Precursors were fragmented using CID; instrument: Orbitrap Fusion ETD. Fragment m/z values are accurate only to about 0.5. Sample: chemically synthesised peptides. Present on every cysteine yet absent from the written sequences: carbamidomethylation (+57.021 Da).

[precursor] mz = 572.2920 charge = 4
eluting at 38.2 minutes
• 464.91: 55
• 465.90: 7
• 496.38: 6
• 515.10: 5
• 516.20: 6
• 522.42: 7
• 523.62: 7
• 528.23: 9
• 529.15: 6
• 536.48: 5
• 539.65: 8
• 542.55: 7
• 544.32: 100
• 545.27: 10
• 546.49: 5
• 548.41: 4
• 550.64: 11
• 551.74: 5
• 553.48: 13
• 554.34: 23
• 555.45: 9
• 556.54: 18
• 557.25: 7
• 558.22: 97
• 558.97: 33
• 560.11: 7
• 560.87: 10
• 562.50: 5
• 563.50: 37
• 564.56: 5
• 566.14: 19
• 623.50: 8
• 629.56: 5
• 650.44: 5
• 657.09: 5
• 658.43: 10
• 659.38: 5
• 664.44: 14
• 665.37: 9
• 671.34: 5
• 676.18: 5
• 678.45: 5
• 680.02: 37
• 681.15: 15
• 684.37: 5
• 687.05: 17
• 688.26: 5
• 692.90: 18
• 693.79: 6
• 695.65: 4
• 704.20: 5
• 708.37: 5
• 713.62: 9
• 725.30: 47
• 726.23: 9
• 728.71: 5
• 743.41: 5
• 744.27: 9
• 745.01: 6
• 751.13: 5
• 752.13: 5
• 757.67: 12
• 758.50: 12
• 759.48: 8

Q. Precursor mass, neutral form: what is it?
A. Subtract 1.00728 from the m/z and multiply the result by 4: 2285.139 Da.

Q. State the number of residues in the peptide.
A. Residues: 20.

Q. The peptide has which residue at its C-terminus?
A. Arginine, R.

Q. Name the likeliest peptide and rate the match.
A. LPELM[Oxidation]AEKDSLDPSFTHALR
Probability: 0.90
Competing matches: nothing close

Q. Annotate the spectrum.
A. 464.91: b8^2+ or y8^2+, 725.30: y19^3+, 680.02: y12^2+ or b12^2+, 744.27: y6 or y13^2+

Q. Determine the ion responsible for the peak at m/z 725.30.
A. For m/z 725.30, the assignment is y19^3+: the last 19 residues (PELMAEKDSLDPSFTHALR), charge 3+.

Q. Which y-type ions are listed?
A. y19.